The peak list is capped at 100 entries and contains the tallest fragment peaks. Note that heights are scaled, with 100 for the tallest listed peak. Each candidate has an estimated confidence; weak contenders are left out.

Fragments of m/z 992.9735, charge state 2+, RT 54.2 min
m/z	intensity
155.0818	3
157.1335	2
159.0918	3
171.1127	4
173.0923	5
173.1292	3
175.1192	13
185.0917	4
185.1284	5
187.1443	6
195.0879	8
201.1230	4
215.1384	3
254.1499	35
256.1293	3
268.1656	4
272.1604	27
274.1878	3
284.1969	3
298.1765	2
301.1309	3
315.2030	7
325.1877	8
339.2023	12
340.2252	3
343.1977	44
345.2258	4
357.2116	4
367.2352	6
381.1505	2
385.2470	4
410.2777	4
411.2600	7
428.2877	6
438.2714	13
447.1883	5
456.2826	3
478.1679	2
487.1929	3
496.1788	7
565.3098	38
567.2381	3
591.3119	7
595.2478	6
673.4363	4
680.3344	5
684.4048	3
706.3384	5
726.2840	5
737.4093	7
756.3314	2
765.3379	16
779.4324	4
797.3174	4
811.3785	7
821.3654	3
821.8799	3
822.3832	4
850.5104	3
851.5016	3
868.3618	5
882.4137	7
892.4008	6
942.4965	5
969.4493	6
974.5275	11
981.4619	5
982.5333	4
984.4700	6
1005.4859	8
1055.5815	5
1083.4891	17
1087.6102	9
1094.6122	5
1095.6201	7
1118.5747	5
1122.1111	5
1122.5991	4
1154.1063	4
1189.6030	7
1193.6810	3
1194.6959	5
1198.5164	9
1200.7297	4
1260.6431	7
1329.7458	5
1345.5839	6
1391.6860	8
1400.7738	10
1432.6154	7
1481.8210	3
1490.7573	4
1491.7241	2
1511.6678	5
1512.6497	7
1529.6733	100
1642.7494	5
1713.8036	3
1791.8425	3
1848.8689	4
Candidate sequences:
- ATVALPSFDNSAMDGYAVR - very strong, 99%
Mods: none
Chemical formula: C86H133N23O29S
Theoretical neutral mass: 1983.9360 Da
Error: -1.8 ppm
Backbone bonds with an ion: 16 of 18
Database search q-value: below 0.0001
Source protein: Molybdopterin molybdenumtransferase (moaA, Q0RC11)
Protein positions: 39-57
Protein's organism: Frankia alni
Residues the ladder does not order: A1-T2, G15-Y16
Ion assignments: y(1) 175.1192, y(2) 274.1878, y(3) 345.2258, y(5) 565.3098, y(6) 680.3344, y(7) 811.3785, y(8) 882.4137, y(9) 969.4493, y(10) 1083.4891, y(11) 1198.5164, y(12) 1345.5839, y(13) 1432.6154, y(14) 1529.6733, y(14)(2+) 765.3379, y(15) 1642.7494, y(15)(2+) 821.8799, y(16) 1713.8036, b(2) 173.0923, b(3) 272.1604, b(4) 343.1977, b(5) 456.2826, y(14)-18 1511.6678, y(14)-17 1512.6497, y(14)-18(2+) 756.3314, b(2)-18 155.0818, b(3)-18 254.1499, b(4)-18 325.1877, b(5)-18 438.2714, a(4) 315.2030, a(5) 428.2877, p-17(2+) 984.4700, internal AL-28 157.1335, internal VA 171.1127, internal TV-28 173.1292, internal PS 185.0917, internal AL 185.1284, internal TV 201.1230, internal VAL 284.1969, internal LPS 298.1765, internal TVAL 385.2470, internal PSFD 447.1883, y(15)(2+)+i 822.3832

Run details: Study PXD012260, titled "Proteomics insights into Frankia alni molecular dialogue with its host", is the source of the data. Biological source: Frankia alni ACN14a. Sample conditions: strain: ACN14a. Digestion: trypsin. Spectra were acquired on Q Exactive.